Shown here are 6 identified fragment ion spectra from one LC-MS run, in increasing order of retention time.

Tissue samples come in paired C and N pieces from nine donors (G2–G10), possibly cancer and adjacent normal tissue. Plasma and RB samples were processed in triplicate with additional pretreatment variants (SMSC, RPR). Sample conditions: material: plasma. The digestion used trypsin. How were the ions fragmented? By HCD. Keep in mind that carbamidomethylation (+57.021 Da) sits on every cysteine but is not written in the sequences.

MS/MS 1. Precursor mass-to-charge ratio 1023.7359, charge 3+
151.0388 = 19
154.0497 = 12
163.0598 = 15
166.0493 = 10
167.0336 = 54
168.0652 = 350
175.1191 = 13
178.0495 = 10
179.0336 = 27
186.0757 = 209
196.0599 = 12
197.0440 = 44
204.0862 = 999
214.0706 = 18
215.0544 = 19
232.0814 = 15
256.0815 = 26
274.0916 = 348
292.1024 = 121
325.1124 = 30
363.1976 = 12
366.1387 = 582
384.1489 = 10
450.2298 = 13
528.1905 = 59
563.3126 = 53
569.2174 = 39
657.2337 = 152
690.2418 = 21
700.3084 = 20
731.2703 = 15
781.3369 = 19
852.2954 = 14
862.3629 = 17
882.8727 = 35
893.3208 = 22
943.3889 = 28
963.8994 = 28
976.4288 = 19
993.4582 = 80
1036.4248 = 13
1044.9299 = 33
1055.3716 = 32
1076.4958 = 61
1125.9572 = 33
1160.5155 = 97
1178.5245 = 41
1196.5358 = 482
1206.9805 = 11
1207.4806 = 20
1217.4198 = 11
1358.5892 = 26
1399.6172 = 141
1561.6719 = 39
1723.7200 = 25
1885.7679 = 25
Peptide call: N[Glycan:HexNAc4Hex6NeuAc1]NSDISSTR
Conf.: probable, 90%
Other candidates: nothing close
Peak labels:
168.0652,ox HexNAc-2H2O
175.1191,y1
186.0757,ox HexNAc-H2O
204.0862,ox HexNAc
274.0916,ox NeuAc-H2O
292.1024,ox NeuAc
363.1976,y3
366.1387,ox HexHexNAc
450.2298,y4
528.1905,ox Hex2HexNAc
563.3126,y5
657.2337,ox HexHexNAcNeuAc
700.3084,Y2++
781.3369,Y3++
862.3629,Y4++
943.3889,Y5++
993.4582,Y0
1196.5358,Y1
1399.6172,Y2
1561.6719,Y3
1723.7200,Y4
1885.7679,Y5

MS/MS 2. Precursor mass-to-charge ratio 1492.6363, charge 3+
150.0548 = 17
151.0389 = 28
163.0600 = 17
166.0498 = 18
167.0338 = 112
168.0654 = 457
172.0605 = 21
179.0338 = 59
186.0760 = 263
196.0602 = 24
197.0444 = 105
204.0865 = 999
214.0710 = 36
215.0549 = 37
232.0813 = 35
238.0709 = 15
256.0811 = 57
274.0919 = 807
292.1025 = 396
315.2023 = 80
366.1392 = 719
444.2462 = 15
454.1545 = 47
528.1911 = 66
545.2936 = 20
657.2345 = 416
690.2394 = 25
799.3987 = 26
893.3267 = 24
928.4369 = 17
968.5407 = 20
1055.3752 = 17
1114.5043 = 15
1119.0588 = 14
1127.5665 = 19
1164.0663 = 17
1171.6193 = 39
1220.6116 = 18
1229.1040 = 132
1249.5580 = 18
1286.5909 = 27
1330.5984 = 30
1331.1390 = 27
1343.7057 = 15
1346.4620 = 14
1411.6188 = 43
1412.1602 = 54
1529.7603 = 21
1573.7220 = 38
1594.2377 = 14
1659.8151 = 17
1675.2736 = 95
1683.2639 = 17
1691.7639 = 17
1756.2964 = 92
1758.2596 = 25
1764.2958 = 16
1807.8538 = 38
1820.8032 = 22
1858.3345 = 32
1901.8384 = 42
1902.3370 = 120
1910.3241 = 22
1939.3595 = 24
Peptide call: ADGTVNQIEGEATPVNLTEPAK carrying about 2222 Da of N-glycan of unsettled composition
Conf.: probable, 90%
Other candidates: nothing close
Peak labels:
168.0654,ox HexNAc-2H2O
186.0760,ox HexNAc-H2O
204.0865,ox HexNAc
274.0919,ox NeuAc-H2O
292.1025,ox NeuAc
315.2023,y3
366.1392,ox HexHexNAc
444.2462,y4
528.1911,ox Hex2HexNAc
545.2936,y5
657.2345,ox HexHexNAcNeuAc
799.3987,b8
928.4369,b9
968.5407,y9
1114.5043,b11
1127.5665,Y0++
1229.1040,Y1++
1286.5909,b13
1573.7220,Y5++

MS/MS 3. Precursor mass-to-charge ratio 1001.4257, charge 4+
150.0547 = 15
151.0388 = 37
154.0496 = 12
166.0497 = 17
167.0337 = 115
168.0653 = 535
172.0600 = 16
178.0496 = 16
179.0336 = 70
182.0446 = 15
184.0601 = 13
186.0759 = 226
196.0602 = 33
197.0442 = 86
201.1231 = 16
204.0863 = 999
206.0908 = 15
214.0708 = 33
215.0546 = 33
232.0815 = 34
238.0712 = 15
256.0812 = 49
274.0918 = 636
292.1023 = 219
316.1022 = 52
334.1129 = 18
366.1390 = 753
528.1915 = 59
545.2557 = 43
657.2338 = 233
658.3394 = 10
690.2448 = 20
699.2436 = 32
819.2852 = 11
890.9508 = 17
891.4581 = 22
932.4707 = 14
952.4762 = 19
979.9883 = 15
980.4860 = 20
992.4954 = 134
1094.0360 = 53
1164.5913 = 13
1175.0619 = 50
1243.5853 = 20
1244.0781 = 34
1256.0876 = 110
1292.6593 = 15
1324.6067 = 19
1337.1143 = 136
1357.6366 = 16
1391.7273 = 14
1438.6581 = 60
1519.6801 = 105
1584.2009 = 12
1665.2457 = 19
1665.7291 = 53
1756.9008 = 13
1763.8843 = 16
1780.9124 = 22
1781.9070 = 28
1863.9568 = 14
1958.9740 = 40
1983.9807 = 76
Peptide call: DLQSLEDILHQVENK, glycosylated (about 2222 Da of glycan, composition uncertain)
Conf.: probable, 90%
Other candidates: nothing close
Peak labels:
168.0653,ox HexNAc-2H2O
186.0759,ox HexNAc-H2O
201.1231,a2
204.0863,ox HexNAc
274.0918,ox NeuAc-H2O
292.1023,ox NeuAc
366.1390,ox HexHexNAc
528.1915,ox Hex2HexNAc
657.2338,ox HexHexNAcNeuAc
890.9508,Y0++
891.4581,Y0++ isotope
992.4954,Y1++
1094.0360,Y2++
1164.5913,b10
1175.0619,Y3++
1256.0876,Y4++
1292.6593,b11
1337.1143,Y5++
1391.7273,b12
1780.9124,Y0
1781.9070,Y0 isotope
1983.9807,Y1

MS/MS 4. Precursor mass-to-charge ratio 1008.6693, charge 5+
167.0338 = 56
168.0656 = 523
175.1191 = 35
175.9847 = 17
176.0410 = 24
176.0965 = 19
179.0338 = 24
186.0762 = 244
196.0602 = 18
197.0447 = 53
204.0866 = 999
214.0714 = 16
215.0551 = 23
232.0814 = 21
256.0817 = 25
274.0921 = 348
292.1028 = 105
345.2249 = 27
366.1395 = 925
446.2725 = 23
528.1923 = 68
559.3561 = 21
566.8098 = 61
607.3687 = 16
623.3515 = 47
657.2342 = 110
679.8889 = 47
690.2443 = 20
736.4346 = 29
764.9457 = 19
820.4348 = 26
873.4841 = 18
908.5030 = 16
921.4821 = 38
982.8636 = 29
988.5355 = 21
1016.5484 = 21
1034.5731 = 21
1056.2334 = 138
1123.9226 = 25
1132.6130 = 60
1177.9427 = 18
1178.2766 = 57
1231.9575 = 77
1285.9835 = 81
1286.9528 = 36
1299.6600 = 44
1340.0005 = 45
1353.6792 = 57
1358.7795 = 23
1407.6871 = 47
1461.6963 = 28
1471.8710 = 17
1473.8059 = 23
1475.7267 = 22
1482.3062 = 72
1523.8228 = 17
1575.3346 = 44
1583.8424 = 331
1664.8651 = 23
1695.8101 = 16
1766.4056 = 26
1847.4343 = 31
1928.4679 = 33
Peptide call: LSLHRPALEDLLLGSEANLTCTLTGLR, glycosylated (about 2076 Da of glycan, composition uncertain)
Conf.: probable, 90%
Other candidates: nothing close
Peak labels:
168.0656,ox HexNAc-2H2O
175.1191,y1
186.0762,ox HexNAc-H2O
204.0866,ox HexNAc
274.0921,ox NeuAc-H2O
292.1028,ox NeuAc
345.2249,y3
366.1395,ox HexHexNAc
446.2725,y4
528.1923,ox Hex2HexNAc
559.3561,y5
566.8098,b10++
607.3687,b5
623.3515,b11++
657.2342,ox HexHexNAcNeuAc
679.8889,b12++
736.4346,b13++
764.9457,b14++
820.4348,y7
908.5030,b17++
921.4821,y8
988.5355,Y0+++
1016.5484,y9-H2O
1034.5731,y9
1056.2334,Y1+++
1123.9226,Y2+++
1132.6130,b10
1177.9427,Y3+++
1178.2766,Y3+++ isotope
1231.9575,Y4+++
1285.9835,Y5+++
1358.7795,b12
1471.8710,b13
1475.7267,y14-NH3
1482.3062,Y0++
1583.8424,Y1++
1766.4056,Y3++
1847.4343,Y4++
1928.4679,Y5++

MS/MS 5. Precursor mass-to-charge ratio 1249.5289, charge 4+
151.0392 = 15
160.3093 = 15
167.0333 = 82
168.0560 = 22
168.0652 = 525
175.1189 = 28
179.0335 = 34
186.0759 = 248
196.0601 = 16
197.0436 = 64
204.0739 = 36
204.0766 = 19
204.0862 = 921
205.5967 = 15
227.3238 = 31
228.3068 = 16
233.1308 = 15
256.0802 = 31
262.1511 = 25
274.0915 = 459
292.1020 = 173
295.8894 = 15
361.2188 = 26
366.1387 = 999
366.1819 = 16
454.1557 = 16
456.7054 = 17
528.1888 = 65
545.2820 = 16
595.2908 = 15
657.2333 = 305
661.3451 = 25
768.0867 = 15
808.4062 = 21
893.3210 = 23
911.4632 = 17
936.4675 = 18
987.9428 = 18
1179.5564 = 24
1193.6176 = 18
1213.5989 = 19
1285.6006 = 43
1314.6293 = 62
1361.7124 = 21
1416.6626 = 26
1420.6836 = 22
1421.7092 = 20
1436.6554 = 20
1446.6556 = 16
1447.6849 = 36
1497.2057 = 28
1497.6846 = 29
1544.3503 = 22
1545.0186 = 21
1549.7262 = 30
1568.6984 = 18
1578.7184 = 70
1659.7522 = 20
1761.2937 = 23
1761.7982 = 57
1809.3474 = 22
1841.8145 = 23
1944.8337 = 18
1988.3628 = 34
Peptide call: M[Oxidation]LN[Glycan:HexNAc5Hex6NeuAc2]TSSLLEQLNEQFNWVSR
Conf.: probable, 90%
Other candidates: nothing close
Peak labels:
168.0652,ox HexNAc-2H2O
175.1189,y1
186.0759,ox HexNAc-H2O
204.0862,ox HexNAc
233.1308,a2
262.1511,y2
274.0915,ox NeuAc-H2O
292.1020,ox NeuAc
361.2188,y3
366.1387,ox HexHexNAc
528.1888,ox Hex2HexNAc
657.2333,ox HexHexNAcNeuAc
661.3451,y5
808.4062,y6
936.4675,y7
1179.5564,y9
1314.6293,Y1++
1420.6836,y11
1497.2057,Y3++
1549.7262,y12

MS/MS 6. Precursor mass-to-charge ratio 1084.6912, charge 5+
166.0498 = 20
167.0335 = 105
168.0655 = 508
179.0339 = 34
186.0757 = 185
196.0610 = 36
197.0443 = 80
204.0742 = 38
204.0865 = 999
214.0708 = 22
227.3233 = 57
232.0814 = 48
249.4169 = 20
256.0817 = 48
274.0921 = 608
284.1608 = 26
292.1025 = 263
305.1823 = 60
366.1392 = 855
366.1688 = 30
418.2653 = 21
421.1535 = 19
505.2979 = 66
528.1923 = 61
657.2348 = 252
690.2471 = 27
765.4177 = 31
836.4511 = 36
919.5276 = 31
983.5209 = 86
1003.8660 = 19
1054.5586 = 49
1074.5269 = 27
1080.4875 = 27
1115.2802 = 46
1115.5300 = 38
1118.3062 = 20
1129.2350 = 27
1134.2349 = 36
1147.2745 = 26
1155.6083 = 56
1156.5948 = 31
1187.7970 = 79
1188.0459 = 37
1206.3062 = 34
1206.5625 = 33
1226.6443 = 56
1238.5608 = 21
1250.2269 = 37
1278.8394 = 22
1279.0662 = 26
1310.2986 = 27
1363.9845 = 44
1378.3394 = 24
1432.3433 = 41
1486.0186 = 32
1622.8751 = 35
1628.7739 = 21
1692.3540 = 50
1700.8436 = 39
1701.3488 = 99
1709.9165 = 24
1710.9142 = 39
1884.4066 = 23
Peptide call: QLAHQSNSTNIFFSPVSIATAFAM[Oxidation]LSLGTK carrying about 2222 Da of N-glycan of unsettled composition
Conf.: probable, 90%
Other candidates: nothing close
Peak labels:
168.0655,ox HexNAc-2H2O
186.0757,ox HexNAc-H2O
204.0865,ox HexNAc
274.0921,ox NeuAc-H2O
284.1608,int(SPV)
292.1025,ox NeuAc
305.1823,y3
366.1392,ox HexHexNAc
418.2653,y4
505.2979,y5
528.1923,ox Hex2HexNAc
657.2348,ox HexHexNAcNeuAc
765.4177,y7
836.4511,y8
919.5276,y9-CH4SO
983.5209,y9
1054.5586,y10
1134.2349,Y1+++
1155.6083,y11
1226.6443,y12
1363.9845,Y5+++
1622.8751,y16
1700.8436,Y1++
1701.3488,Y1++ isotope
1709.9165,y17
1710.9142,y17 isotope